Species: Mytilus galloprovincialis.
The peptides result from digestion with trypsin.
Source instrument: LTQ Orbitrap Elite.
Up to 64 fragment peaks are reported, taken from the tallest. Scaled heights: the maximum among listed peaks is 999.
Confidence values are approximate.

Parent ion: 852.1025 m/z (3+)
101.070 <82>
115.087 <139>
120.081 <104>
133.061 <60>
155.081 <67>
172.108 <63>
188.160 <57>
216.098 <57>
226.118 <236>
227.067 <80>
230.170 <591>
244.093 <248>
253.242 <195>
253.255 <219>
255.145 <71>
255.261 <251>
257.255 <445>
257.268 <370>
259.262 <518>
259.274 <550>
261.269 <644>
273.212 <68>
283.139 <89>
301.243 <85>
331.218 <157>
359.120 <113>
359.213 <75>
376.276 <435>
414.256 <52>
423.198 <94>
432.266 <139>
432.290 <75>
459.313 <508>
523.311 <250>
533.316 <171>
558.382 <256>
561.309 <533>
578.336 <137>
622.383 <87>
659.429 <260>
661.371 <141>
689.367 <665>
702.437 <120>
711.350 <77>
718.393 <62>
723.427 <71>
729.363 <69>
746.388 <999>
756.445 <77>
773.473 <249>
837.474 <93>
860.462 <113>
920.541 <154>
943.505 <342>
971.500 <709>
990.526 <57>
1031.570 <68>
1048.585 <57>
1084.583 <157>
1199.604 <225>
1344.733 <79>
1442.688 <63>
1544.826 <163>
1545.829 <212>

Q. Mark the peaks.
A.
* 101.070 = Imm-Q
* 120.081 = Imm-F
* 230.170 = tag ion
* 283.139 = int. QGP
* 331.218 = b1
* 359.120 = int. DQD
* 376.276 = y1
* 414.256 = b2-H2O
* 432.266 = b2
* 459.313 = y2-CH4SO
* 523.311 = y2
* 533.316 = a3
* 558.382 = y3-CH4SO
* 561.309 = b3
* 622.383 = y3
* 659.429 = y4-CH4SO
* 661.371 = a4
* 689.367 = b4
* 718.393 = a5
* 723.427 = y4
* 729.363 = b5-NH3
* 746.388 = b5
* 773.473 = y5-CH4SO
* 837.474 = y5
* 920.541 = y6-CH4SO
* 943.505 = a7
* 971.500 = b7
* 1084.583 = b8
* 1199.604 = b9
* 1442.688 = b11

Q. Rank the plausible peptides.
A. [+229.1629]-TTEQGPQIDQDQFNTVM[+15.9949]K[+229.1629]
Certainty: 99%

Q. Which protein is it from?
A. aldehyde dehydrogenase (NAD(+)) (MGAL_10B044664, A0A8B6CHV9), residues 196 to 213.

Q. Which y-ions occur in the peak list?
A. y1, y2, y3, y4 and y5.